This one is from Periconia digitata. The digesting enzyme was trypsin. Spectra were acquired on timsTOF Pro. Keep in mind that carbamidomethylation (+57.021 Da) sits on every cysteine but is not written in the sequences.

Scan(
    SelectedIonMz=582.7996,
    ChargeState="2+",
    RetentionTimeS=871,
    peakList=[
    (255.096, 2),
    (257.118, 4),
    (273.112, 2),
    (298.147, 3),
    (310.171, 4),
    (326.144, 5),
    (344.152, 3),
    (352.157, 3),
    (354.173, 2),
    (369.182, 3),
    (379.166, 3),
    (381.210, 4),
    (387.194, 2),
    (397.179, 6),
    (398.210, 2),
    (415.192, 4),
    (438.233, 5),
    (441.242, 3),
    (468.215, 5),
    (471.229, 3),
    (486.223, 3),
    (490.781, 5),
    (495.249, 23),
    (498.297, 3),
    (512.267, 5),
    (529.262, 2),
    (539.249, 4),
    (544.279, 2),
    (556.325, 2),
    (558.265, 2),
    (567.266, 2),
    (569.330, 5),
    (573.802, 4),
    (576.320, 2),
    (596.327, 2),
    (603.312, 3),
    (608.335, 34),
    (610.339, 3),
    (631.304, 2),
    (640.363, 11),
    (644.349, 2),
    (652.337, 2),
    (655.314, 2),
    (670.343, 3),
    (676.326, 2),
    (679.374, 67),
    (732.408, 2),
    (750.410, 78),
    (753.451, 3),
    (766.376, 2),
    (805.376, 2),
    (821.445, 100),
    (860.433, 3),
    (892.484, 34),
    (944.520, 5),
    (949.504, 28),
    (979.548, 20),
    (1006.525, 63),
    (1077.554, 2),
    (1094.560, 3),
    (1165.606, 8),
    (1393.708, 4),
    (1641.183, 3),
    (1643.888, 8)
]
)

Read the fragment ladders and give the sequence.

In neutral form, the 2+ precursor at m/z 582.7996 has a mass of 1163.585 Da.

The y series goes from the C-terminus, and its starting value is water plus a proton (19.018):
y2 310.171: +291.153 = a gap that fits K + Y (order open)
y3 381.210: +71.039 = A
y4 438.233: +57.023 = G
y5 495.249: +57.016 = G
y6 608.335: +113.086 = L/I
y7 679.374: +71.039 = A
y8 750.410: +71.036 = A
y9 821.445: +71.035 = A
y10 892.484: +71.039 = A
y11 949.504: +57.020 = G
y12 1006.525: +57.021 = G
y13 1077.554: +71.029 = A
Gap from the last y ion to MH+: 87.04 = S

b series read N-terminus first; origin at a proton (1.007):
b? 273.112: +272.105 = a gap (residues unknown)
b? 344.152: +71.040 = A
b? 415.192: +71.040 = A
b? 486.223: +71.031 = A
b? 670.343: +184.120 = a gap that fits A + L/I (order open)

These steps get as far as SAGGAAAALGGA[291.153], leaving the gaps open. Read L as L or I.

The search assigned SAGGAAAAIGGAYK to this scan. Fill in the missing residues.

291.153: YK, 291.158 by calculation
Its calculated mass is 1163.593 Da, and the precursor gives 1163.585.

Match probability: 99%
Interpreted peaks: 273.112 = b4 | 310.171 = y2 | 326.144 = b5-H2O | 344.152 = b5 | 381.210 = y3 | 387.194 = a6 | 397.179 = b6-H2O | 415.192 = b6 | 438.233 = y4 | 468.215 = b7-H2O | 486.223 = b7 | 495.249 = y5 | 539.249 = b8-H2O | 573.802 = precursor-H2O++ | 608.335 = y6 | 652.337 = b9-H2O | 670.343 = b9 | 679.374 = y7 | 750.410 = y8 | 766.376 = b11-H2O | 821.445 = y9 | 892.484 = y10 | 949.504 = y11 | 1006.525 = y12 | 1077.554 = y13